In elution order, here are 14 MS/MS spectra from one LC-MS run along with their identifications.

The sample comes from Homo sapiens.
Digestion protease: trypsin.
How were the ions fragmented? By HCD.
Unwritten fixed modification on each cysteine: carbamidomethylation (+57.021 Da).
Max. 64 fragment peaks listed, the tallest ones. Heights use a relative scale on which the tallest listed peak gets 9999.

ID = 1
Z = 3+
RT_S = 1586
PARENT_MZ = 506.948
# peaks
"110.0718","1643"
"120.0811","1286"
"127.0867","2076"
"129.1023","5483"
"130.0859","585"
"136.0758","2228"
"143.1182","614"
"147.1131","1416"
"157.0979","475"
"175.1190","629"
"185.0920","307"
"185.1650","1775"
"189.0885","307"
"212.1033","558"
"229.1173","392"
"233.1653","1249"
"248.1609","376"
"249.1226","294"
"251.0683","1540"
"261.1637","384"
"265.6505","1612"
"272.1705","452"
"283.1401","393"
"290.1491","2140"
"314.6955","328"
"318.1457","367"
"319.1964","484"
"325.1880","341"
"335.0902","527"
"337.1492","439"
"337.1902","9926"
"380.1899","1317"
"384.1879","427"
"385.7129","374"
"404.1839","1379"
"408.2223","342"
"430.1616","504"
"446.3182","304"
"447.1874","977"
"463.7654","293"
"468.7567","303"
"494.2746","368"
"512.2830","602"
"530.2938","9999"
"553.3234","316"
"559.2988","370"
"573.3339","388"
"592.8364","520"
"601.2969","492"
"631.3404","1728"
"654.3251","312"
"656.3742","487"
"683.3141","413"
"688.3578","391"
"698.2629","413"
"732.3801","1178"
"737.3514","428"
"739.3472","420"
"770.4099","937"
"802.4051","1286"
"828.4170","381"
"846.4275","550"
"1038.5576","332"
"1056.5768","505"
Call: [Carbamyl]-KYKPLNTTPNATK [0.98]
Intensity explained: 42%
Bonds covered: 8 of 12
Residues whose order the peaks leave open: K1-Y2, P4-L5, N6-T7, P9-N10
Ions assigned: 147.1131 y1, 248.1609 y2, 319.1964 y3, 530.2938 y5, 265.6505 y5++, 631.3404 y6, 846.4275 y8, 1056.5768 y10, 592.8364 y11++, 129.1023 y1-H2O, 130.0859 y1-NH3, 512.2830 y5-H2O, 828.4170 y8-H2O, 1038.5576 y10-H2O, 318.1457 b2-NH3, 656.3742 b5-NH3, 385.7129 b6-NH3++, 283.1401 int(PNA), 325.1880 int(PLN), 384.1879 int(TPNA), 136.0758 imm Y

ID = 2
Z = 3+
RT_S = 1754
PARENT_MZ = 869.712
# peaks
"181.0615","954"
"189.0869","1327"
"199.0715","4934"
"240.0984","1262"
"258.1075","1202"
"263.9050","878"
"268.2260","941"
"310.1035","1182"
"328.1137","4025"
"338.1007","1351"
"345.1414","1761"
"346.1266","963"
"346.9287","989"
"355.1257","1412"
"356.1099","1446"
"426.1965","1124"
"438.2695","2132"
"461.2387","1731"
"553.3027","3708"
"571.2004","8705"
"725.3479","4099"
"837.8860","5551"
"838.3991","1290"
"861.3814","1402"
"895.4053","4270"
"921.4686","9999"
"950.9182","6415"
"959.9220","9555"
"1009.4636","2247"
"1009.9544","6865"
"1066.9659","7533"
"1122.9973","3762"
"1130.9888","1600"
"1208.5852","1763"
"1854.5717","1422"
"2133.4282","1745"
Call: ESEQDVEDSQNHTGEPVGDDYKK as its M+1 isotope [0.90]
Intensity explained: 76%
Bonds covered: 11 of 22
Residues whose order the peaks leave open: E1-E3, S9-H12, T13-E15, P16-V17, G18-D19, Y21-K23
Ions assigned: 438.2695 y3, 553.3027 y4, 725.3479 y6, 921.4686 y8, 461.2387 y8++, 1208.5852 y11, 837.8860 y15++, 895.4053 y16++, 959.9220 y17++, 1009.4636 y18++, 1066.9659 y19++, 1130.9888 y20++, 346.1266 b3, 950.9182 y17-H2O++, 199.0715 b2-H2O, 328.1137 b3-H2O, 571.2004 b5-H2O, 189.0869 a2, 240.0984 int(EQ-H2O), 258.1075 int(EQ), 345.1414 int(SEQ)

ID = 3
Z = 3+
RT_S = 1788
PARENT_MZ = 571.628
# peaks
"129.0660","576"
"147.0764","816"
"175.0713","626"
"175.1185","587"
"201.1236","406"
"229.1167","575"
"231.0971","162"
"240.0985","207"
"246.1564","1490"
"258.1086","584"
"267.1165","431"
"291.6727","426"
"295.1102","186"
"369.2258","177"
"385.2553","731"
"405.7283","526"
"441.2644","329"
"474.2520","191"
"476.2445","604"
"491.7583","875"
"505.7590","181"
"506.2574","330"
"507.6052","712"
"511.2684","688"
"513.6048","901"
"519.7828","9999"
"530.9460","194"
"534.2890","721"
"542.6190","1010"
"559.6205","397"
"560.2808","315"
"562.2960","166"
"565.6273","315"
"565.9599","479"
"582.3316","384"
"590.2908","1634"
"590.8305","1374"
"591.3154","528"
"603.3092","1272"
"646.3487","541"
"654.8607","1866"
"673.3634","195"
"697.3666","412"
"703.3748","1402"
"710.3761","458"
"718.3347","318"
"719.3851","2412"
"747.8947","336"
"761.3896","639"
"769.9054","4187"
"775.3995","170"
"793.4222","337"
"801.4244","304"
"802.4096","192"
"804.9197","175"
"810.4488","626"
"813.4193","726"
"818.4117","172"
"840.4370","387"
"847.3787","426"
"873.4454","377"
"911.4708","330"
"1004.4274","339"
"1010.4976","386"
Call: SSTEQIRAHLNTEAR [0.99]
Intensity explained: 51%
Bonds covered: 13 of 14
Residues whose order the peaks leave open: T12-E13
Ions assigned: 175.1185 y1, 246.1564 y2, 476.2445 y4, 590.2908 y5, 703.3748 y6, 840.4370 y7, 911.4708 y8, 534.2890 y9++, 590.8305 y10++, 654.8607 y11++, 719.3851 y12++, 769.9054 y13++, 513.6048 y13+++, 813.4193 y14++, 542.6190 y14+++, 175.0713 b2, 802.4096 b7, 873.4454 b8, 1010.4976 b9, 505.7590 b9++, 562.2960 b10++, 646.3487 y11-NH3++, 710.3761 y12-H2O++, 761.3896 y13-NH3++, 258.1086 b3-H2O, 147.0764 a2, 565.6273 precursor-H2O+++, 231.0971 int(TE), 565.9599 precursor-H2O+++ 13C

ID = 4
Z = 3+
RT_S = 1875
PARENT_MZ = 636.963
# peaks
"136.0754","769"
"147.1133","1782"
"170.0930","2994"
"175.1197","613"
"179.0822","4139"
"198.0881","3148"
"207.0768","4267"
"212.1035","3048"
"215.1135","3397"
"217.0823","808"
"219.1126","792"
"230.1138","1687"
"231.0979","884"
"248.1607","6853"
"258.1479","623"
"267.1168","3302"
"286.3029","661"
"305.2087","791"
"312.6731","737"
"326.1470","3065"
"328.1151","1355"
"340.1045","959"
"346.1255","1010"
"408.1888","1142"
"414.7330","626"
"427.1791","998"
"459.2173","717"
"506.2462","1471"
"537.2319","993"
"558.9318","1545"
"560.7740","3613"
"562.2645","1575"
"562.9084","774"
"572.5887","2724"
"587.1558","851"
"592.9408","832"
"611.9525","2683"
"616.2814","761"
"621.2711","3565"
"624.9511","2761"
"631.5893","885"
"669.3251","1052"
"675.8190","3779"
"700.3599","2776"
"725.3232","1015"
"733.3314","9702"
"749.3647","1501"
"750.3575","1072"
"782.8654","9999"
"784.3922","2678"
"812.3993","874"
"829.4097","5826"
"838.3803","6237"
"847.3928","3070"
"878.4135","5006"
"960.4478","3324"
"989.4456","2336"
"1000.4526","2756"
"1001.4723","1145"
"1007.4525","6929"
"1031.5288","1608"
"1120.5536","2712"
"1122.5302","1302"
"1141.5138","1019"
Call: GGTQVDTEIEEKDEETK as its M+1 isotope [0.90]
Intensity explained: 53%
Bonds covered: 11 of 16
Residues whose order the peaks leave open: G1-Q4, T7-E8
Ions assigned: 147.1133 y1, 248.1607 y2, 506.2462 y4, 621.2711 y5, 749.3647 y6, 878.4135 y7, 1007.4525 y8, 1120.5536 y9, 560.7740 y9++, 675.8190 y11++, 733.3314 y12++, 782.8654 y13++, 989.4456 y8-H2O, 616.2814 y10-H2O++, 838.3803 y14-NH3++, 198.0881 b3-H2O, 326.1470 b4-H2O, 1141.5138 b11-H2O, 212.1035 int(TQ-H2O), 217.0823 int(DT), 230.1138 int(TQ), 231.0979 int(TE), 328.1151 int(DTE-H2O), 346.1255 int(DTE)

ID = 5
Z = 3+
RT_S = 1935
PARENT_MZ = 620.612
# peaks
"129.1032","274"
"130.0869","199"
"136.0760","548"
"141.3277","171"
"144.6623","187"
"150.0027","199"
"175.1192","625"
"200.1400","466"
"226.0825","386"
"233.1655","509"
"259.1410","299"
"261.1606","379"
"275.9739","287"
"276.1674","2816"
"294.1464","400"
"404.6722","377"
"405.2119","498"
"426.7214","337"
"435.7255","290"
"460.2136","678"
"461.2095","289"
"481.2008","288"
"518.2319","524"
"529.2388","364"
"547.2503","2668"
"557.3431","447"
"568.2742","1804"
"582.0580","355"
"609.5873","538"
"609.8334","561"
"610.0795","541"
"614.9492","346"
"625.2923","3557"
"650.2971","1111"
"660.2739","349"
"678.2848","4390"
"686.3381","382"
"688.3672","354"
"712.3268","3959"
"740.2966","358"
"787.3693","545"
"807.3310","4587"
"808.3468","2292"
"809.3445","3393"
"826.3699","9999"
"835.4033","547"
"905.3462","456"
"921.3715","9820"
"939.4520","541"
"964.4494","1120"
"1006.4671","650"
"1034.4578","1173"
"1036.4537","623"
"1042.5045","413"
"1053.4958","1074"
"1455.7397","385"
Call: RSSESMENINSGYETR [0.99]
Intensity explained: 78%
Bonds covered: 12 of 15
Residues whose order the peaks leave open: R1-E4
Ions assigned: 175.1192 y1, 276.1674 y2, 405.2119 y3, 568.2742 y4, 625.2923 y5, 712.3268 y6, 826.3699 y7, 939.4520 y8, 1053.4958 y9, 460.2136 b4, 547.2503 b5, 678.2848 b6, 807.3310 b7, 921.3715 b8, 1034.4578 b9, 259.1410 y2-NH3, 809.3445 y7-NH3, 529.2388 b5-H2O, 660.2739 b6-H2O, 650.2971 a6, 1006.4671 a9, 136.0760 imm Y

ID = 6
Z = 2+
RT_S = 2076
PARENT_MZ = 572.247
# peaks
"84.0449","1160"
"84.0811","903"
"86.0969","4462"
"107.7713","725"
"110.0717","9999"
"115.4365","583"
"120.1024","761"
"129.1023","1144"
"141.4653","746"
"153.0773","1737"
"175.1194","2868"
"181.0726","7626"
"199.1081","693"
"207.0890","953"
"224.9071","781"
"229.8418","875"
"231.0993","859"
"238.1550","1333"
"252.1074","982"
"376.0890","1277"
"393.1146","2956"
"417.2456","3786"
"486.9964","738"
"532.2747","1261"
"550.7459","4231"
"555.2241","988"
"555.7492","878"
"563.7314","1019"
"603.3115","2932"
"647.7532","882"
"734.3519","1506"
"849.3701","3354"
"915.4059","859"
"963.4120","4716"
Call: [Carbamyl]-HNDMADLER [0.99]
Intensity explained: 59%
Bonds covered: 6 of 8
Residues whose order the peaks leave open: N2-D3, L7-E8
Ions assigned: 175.1194 y1, 417.2456 y3, 532.2747 y4, 603.3115 y5, 734.3519 y6, 181.0726 b1, 393.1146 b3-NH3, 153.0773 a1, 563.7314 precursor-NH3++, 84.0449 imm E-H2O, 86.0969 imm L/I, 110.0717 imm H

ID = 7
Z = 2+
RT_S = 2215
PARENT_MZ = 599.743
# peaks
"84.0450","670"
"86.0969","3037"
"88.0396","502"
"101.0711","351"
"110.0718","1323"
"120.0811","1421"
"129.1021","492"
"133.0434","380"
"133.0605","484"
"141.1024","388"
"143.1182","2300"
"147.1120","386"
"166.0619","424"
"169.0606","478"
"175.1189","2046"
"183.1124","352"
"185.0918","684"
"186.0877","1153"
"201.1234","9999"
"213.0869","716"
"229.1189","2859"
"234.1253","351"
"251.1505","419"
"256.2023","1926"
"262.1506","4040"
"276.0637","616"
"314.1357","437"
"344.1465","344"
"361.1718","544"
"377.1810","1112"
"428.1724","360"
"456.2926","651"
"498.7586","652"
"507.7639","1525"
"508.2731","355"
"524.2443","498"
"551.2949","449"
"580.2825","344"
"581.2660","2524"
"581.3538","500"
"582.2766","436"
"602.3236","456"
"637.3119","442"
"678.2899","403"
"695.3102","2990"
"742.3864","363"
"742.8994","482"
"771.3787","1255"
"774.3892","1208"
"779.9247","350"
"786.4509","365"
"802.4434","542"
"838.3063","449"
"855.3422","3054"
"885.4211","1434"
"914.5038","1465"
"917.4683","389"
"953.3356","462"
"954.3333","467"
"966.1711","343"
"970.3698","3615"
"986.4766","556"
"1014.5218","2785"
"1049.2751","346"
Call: DLDCNGFDSR [0.99]
Intensity explained: 57%
Bonds covered: 8 of 9
Residues whose order the peaks leave open: D1-L2
Ions assigned: 175.1189 y1, 262.1506 y2, 377.1810 y3, 524.2443 y4, 581.2660 y5, 695.3102 y6, 855.3422 y7, 428.1724 y7++, 970.3698 y8, 229.1189 b2, 344.1465 b3, 678.2899 y6-NH3, 838.3063 y7-NH3, 953.3356 y8-NH3, 88.0396 a1, 201.1234 a2, 276.0637 int(DC), 86.0969 imm L/I, 120.0811 imm F, 133.0434 imm C(cam), 954.3333 y8-NH3 13C

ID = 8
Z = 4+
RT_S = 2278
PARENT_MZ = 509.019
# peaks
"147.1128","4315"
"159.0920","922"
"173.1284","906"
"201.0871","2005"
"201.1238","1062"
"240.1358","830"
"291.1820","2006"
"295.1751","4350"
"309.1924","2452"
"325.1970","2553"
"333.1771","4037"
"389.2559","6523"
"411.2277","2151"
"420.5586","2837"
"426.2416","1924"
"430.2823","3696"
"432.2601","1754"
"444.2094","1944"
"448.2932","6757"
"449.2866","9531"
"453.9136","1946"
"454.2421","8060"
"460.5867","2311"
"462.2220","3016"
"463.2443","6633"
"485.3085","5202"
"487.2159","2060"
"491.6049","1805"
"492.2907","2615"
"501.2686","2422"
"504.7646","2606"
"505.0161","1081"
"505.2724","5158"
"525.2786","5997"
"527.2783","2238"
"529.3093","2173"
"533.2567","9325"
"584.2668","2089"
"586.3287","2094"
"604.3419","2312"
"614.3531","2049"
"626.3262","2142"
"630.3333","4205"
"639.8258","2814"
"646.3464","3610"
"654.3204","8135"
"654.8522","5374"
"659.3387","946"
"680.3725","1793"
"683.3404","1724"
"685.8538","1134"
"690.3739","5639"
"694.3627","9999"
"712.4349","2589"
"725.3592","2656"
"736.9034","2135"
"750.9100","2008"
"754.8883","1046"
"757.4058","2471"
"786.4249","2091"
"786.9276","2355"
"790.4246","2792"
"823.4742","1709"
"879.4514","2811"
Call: RPAEAEAHRIQQIAEGEK [0.99]
Intensity explained: 55%
Bonds covered: 14 of 17
Residues whose order the peaks leave open: P2-A3, R9-Q11
Ions assigned: 147.1128 y1, 333.1771 y3, 462.2220 y4, 533.2567 y5, 646.3464 y6, 586.3287 y10++, 654.8522 y11++, 690.3739 y12++, 460.5867 y12+++, 754.8883 y13++, 527.2783 y14+++, 626.3262 y17+++, 325.1970 b3, 454.2421 b4, 525.2786 b5, 654.3204 b6, 725.3592 b7, 630.3333 b11++, 420.5586 b11+++, 694.3627 b12++, 463.2443 b12+++, 750.9100 b13++, 786.4249 b14++, 879.4514 b16++, 444.2094 y4-H2O, 685.8538 b12-NH3++, 504.7646 precursor-NH3++++, 201.0871 int(AE), 505.0161 precursor-NH3++++ 13C, 786.9276 b14++ 13C

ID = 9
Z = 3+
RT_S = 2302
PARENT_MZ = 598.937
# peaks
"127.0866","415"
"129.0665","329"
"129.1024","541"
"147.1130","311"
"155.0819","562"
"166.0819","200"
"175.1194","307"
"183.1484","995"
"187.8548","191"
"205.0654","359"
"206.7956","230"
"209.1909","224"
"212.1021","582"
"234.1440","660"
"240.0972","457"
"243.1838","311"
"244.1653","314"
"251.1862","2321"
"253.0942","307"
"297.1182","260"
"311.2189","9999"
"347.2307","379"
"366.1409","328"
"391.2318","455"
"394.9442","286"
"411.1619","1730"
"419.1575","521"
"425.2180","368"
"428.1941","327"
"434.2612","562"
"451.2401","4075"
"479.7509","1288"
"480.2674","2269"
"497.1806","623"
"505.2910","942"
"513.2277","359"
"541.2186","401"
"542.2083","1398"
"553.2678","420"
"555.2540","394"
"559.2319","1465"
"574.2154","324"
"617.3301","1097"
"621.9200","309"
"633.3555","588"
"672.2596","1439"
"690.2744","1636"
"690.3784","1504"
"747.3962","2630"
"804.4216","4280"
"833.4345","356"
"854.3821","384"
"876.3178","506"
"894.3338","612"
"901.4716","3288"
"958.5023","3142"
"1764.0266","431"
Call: QQGGGMMM[Oxidation]GPGGGGAASLSK [0.99]
Intensity explained: 61%
Bonds covered: 14 of 19
Residues whose order the peaks leave open: Q1-G5, G14-A15
Ions assigned: 147.1130 y1, 234.1440 y2, 347.2307 y3, 434.2612 y4, 505.2910 y5, 633.3555 y7, 690.3784 y8, 747.3962 y9, 804.4216 y10, 901.4716 y11, 451.2401 y11++, 958.5023 y12, 479.7509 y12++, 553.2678 y13++, 428.1941 b5, 559.2319 b6, 690.2744 b7, 894.3338 b9, 129.1024 y1-H2O, 240.0972 b2-NH3, 297.1182 b3-NH3, 411.1619 b5-NH3, 541.2186 b6-H2O, 542.2083 b6-NH3, 672.2596 b7-H2O, 876.3178 b9-H2O, 127.0866 int(GP-CO), 129.0665 int(GA), 155.0819 int(GP), 205.0654 int(M[Oxidation]G), 212.1021 int(GPG)

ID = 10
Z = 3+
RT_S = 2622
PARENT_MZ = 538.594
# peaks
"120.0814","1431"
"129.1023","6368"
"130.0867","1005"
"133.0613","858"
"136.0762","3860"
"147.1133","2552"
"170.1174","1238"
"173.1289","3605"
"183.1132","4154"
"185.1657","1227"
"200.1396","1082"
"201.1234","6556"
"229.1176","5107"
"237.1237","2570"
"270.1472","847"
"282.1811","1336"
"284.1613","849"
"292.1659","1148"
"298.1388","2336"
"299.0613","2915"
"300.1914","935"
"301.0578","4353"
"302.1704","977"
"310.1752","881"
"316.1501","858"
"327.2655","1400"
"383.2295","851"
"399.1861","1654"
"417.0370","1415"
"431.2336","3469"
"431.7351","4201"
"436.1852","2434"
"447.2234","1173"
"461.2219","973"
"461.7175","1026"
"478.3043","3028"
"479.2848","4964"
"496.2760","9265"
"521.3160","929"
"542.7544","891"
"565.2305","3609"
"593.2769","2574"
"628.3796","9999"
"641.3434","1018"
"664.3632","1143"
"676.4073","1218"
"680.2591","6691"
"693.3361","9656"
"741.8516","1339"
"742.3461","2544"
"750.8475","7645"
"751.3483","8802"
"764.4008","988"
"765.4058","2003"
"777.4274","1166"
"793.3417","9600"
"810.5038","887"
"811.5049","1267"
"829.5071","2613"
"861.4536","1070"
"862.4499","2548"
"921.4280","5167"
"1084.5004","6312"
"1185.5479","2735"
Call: LDSLTYKIDECEK [0.99]
Intensity explained: 48%
Bonds covered: 11 of 12
Residues whose order the peaks leave open: C11-E12
Ions assigned: 147.1133 y1, 436.1852 y3, 565.2305 y4, 680.2591 y5, 793.3417 y6, 921.4280 y7, 461.2219 y7++, 1084.5004 y8, 542.7544 y8++, 1185.5479 y9, 593.2769 y9++, 750.8475 y12++, 229.1176 b2, 316.1501 b3, 129.1023 y1-H2O, 130.0867 y1-NH3, 741.8516 y12-H2O++, 298.1388 b3-H2O, 201.1234 a2, 284.1613 int(SLT-H2O), 292.1659 int(YK), 302.1704 int(SLT), 136.0762 imm Y, 751.3483 y12++ 13C

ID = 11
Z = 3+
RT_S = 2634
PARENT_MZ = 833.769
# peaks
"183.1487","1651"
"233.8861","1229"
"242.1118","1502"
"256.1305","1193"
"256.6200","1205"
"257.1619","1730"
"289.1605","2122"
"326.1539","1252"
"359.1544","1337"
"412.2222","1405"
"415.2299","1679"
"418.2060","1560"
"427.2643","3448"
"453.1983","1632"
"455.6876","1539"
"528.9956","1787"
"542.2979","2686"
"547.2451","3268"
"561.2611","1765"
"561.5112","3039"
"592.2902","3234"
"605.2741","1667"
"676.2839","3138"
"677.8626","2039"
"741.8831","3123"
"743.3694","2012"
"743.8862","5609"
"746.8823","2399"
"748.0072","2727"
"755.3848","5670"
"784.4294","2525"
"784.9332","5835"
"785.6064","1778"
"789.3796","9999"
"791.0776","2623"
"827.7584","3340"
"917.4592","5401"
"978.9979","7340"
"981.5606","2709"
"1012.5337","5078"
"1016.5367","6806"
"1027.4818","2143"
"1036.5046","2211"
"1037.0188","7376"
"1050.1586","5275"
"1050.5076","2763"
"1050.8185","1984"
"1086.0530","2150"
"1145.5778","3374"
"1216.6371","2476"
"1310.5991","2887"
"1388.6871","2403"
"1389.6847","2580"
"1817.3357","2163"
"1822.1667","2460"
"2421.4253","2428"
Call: KGAAVDGGKLDVGNAEVKLEEENR as its M+1 isotope [0.90]
Intensity explained: 46%
Bonds covered: 15 of 23
Residues whose order the peaks leave open: K1-A3, G7-K9, L10-D11, V12-N14, N23-R24
Ions assigned: 289.1605 y2, 418.2060 y3, 547.2451 y4, 676.2839 y5, 789.3796 y6, 917.4592 y7, 1016.5367 y8, 1145.5778 y9, 1216.6371 y10, 743.8862 y13++, 978.9979 y18++, 1036.5046 y19++, 1086.0530 y20++, 257.1619 b3, 427.2643 b5, 542.2979 b6, 784.4294 b9, 1012.5337 b11, 741.8831 b16++, 827.7584 precursor-NH3+++

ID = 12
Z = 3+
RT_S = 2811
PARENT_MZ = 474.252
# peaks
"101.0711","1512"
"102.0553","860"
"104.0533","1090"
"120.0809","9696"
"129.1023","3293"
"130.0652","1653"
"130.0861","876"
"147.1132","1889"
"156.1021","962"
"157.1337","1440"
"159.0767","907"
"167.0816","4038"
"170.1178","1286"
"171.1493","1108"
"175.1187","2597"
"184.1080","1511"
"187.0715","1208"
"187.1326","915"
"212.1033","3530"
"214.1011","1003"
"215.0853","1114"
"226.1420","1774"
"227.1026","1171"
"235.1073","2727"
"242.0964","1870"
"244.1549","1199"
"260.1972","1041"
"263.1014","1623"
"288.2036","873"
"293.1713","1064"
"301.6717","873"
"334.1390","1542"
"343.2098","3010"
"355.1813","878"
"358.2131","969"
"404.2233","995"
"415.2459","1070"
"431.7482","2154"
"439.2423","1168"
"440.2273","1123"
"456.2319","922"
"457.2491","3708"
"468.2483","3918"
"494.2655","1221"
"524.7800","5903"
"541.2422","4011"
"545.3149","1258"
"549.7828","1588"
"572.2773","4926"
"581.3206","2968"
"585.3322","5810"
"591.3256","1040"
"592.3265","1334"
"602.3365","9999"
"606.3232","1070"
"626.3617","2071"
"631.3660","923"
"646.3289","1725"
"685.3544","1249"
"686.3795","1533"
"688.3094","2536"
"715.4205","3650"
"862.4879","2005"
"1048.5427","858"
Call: QMIGEFLGNRQK [0.99]
Intensity explained: 50%
Bonds covered: 7 of 11
Residues whose order the peaks leave open: Q1-M2, G4-E5, N9-Q11
Ions assigned: 147.1132 y1, 545.3149 y4, 602.3365 y5, 301.6717 y5++, 715.4205 y6, 358.2131 y6++, 862.4879 y7, 431.7482 y7++, 1048.5427 y9, 524.7800 y9++, 581.3206 y10++, 129.1023 y1-H2O, 130.0861 y1-NH3, 242.0964 b2-H2O, 355.1813 b3-H2O, 541.2422 b5-H2O, 688.3094 b6-H2O, 101.0711 a1, 468.2483 precursor-H2O+++, 159.0767 int(GE-CO), 187.0715 int(GE), 334.1390 int(GEF), 456.2319 int(GNRQ), 102.0553 imm E, 104.0533 imm M, 120.0809 imm F

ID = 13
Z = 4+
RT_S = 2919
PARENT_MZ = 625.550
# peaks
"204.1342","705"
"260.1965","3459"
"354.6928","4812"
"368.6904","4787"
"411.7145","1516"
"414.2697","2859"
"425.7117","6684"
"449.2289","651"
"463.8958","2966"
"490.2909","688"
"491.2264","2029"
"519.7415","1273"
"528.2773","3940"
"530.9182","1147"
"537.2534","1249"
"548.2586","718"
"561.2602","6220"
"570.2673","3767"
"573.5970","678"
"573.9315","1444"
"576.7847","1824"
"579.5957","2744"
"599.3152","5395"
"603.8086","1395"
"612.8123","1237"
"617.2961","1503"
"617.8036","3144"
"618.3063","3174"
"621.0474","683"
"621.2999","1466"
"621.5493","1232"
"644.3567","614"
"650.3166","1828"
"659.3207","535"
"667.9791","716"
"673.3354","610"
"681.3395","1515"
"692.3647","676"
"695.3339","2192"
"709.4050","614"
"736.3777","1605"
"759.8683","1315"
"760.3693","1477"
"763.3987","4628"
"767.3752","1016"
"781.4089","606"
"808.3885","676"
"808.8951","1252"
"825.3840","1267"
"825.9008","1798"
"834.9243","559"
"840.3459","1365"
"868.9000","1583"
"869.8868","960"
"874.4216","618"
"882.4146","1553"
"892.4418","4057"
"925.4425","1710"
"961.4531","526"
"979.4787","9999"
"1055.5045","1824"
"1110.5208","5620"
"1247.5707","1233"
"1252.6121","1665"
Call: LREEAHNMGTIHMSEICTELK [0.99]
Intensity explained: 73%
Bonds covered: 15 of 20
Residues whose order the peaks leave open: L1-E4, T18-E19, L20-K21
Ions assigned: 260.1965 y2, 490.2909 y4, 650.3166 y5, 763.3987 y6, 892.4418 y7, 979.4787 y8, 1110.5208 y9, 1247.5707 y10, 759.8683 y13++, 825.3840 y14++, 882.4146 y15++, 528.2773 b4, 599.3152 b5, 736.3777 b6, 368.6904 b6++, 425.7117 b7++, 491.2264 b8++, 519.7415 b9++, 570.2673 b10++, 1252.6121 b11, 695.3339 b12++, 463.8958 b12+++, 868.9000 b15++, 579.5957 b15+++, 925.4425 b16++, 617.2961 b16+++, 874.4216 y7-H2O, 961.4531 y8-H2O, 561.2602 b10-H2O++, 617.8036 b11-H2O++, 618.3063 b11-NH3++, 621.0474 precursor-H2O++++, 621.2999 precursor-NH3++++, 621.5493 precursor-NH3++++ 13C, 760.3693 y13++ 13C

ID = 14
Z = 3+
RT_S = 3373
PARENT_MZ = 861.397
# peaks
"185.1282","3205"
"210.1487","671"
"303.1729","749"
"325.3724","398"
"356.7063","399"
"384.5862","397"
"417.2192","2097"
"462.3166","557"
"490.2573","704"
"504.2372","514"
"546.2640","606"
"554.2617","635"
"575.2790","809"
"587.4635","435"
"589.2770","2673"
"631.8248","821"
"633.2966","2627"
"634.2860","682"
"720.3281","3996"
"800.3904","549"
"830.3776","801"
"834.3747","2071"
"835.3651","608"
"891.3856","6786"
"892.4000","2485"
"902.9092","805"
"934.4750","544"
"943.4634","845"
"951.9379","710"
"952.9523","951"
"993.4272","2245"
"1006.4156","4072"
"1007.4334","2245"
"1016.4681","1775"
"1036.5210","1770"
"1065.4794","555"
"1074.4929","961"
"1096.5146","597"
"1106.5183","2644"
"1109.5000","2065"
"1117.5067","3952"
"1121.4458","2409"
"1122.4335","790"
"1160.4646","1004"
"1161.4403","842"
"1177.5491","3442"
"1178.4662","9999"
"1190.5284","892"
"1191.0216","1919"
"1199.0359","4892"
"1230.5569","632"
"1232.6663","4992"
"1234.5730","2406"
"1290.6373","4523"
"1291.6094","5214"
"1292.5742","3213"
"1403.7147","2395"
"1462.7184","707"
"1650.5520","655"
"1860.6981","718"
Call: IAYSDEVRNELLGDDGNSSENQR as its M+1 isotope [0.90]
Intensity explained: 63%
Bonds covered: 18 of 22
Residues whose order the peaks leave open: S4-D5, V7-R8, N9-E10, Q22-R23
Ions assigned: 303.1729 y2, 417.2192 y3, 546.2640 y4, 633.2966 y5, 720.3281 y6, 834.3747 y7, 891.3856 y8, 1006.4156 y9, 1121.4458 y10, 1178.4662 y11, 951.9379 y17++, 1016.4681 y18++, 1117.5067 y20++, 1199.0359 y21++, 1234.5730 y22++, 185.1282 b2, 934.4750 b8, 1177.5491 b10, 589.2770 b10++, 1290.6373 b11, 1403.7147 b12, 1160.4646 y11-H2O, 1161.4403 y11-NH3, 1065.4794 y19-NH3++, 1190.5284 y21-NH3++, 1074.4929 b20-NH3++, 1191.0216 y21-NH3++ 13C